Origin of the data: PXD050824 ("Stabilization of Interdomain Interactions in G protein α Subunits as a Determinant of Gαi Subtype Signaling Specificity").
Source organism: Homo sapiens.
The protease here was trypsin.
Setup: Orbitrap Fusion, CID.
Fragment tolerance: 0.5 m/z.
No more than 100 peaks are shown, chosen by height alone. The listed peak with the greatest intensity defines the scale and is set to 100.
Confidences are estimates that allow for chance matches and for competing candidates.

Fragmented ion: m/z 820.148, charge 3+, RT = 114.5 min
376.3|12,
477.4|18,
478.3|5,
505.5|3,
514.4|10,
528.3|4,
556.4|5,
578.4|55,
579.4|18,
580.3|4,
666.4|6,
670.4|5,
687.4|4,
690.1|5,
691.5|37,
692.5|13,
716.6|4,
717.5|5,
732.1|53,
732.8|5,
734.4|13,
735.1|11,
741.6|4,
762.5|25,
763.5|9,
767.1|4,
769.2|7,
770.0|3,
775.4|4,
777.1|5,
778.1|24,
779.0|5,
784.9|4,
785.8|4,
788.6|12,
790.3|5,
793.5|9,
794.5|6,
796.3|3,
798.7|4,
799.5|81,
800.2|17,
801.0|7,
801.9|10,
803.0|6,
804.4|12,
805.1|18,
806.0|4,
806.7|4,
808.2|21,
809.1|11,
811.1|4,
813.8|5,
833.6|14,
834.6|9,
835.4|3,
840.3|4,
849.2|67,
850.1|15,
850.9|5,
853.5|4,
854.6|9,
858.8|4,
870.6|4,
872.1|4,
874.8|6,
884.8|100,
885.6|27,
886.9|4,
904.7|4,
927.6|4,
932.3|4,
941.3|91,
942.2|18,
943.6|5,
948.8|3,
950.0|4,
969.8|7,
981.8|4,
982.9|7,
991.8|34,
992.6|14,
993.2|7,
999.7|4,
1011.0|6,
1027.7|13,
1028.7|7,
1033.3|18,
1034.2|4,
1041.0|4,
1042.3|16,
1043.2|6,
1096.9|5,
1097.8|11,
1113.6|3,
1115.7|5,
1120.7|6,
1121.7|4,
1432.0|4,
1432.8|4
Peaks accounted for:
376.3 y(1) +K[TMT6plex]
477.4 y(2) +T
578.4 y(3) +T
691.5 y(4) +I
762.5 y(5) +A
833.6 y(6) +A
904.7 y(7) +A
1120.7 y(9) +ES
1432.0 y(12) +PTL
716.6 y(12)²⁺
556.4 b(3) +[TMT6plex]-RGI
1027.7 b(8)
514.4 b(8)²⁺
734.4 b(12)²⁺
778.1 b(13)²⁺ +S
849.2 b(15)²⁺ +AA
884.8 b(16)²⁺ +A
941.3 b(17)²⁺ +I
1042.3 b(19)²⁺ +TT
1033.3 b(19)-H2O²⁺
991.8 b(18)²⁺ or y(8)
478.3 y(2) 13C
579.4 y(3) 13C
692.5 y(4) 13C
763.5 y(5) 13C
834.6 y(6) 13C
1028.7 b(8) 13C
1121.7 y(9) 13C
1432.8 y(12) 13C
Peptide: [TMT6plex]-RGIPSTSVPTLESAAAITTK[TMT6plex]
ID confidence: secure, 99%
Elemental formula: C102[13C]8H190N26[15N]2O34
Monoisotopic mass: 2457.4208 Da
Intensity explained: 52%
Backbone bonds with an ion: 11 of 19
Source protein: Phosphatase and actin regulator 4 (PHACTR4, Q8IZ21)
Residues the ladder does not order: R1-I3, P4-V8, P9-L11